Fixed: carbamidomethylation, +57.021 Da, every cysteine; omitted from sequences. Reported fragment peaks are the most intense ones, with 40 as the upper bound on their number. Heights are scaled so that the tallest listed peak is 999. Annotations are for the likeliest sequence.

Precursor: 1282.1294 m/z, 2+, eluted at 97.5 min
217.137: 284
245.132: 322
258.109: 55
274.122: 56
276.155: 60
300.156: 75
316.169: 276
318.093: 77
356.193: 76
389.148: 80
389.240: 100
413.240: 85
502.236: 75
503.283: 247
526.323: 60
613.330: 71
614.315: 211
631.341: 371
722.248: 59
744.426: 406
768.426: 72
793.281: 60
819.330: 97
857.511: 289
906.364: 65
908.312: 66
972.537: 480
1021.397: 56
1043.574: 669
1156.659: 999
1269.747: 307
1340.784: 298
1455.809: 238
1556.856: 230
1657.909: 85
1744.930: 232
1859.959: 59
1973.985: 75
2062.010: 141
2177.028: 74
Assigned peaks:
a2: 217.137
b2: 245.132
internal-AAD: 258.109
internal-MAA: 274.122
y2: 276.155
internal-DAI: 300.156
b3: 316.169
internal-DSN[Deamidated]: 318.093
internal-IQN: 356.193
internal-MAAD: 389.148
y3: 389.240
internal-DAIL: 413.240
b5: 502.236
y4: 503.283
y5-H2O: 613.330
y5-NH3: 614.315
y5: 631.341
y6: 744.426
y7: 857.511
y8: 972.537
y9: 1043.574
y10: 1156.659
y11: 1269.747
y12: 1340.784
y13: 1455.809
y14: 1556.856
y15: 1657.909
y16: 1744.930
y17: 1859.959
y19: 2062.010
Proposed peptide: IMAADSN[Deamidated]DSTTDAILADIIQNLEK
P(correct): 0.95
Not ruled out: none
Modifications: deamidation on N7
Formula: C107H179N27O43S
Monoisotopic mass: 2562.2371 Da
Precursor mass error: +2.8 ppm
Explained intensity: 91%
Protein match: Antigen TyF1 (FUT82_14230, A0A0B7GSH7)
Position in protein: 112-135
Order not shown by the fragments: I1-M2, A4-D5, S6-N7, E23-K24

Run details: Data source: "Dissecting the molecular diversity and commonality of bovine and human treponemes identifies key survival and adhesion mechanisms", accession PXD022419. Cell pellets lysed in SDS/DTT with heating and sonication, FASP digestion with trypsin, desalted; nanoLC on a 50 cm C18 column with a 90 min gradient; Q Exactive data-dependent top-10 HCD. Recorded for this sample: organism: Treponema phagedenis; material: cell pellet. Digestion: trypsin. Source instrument: Q Exactive.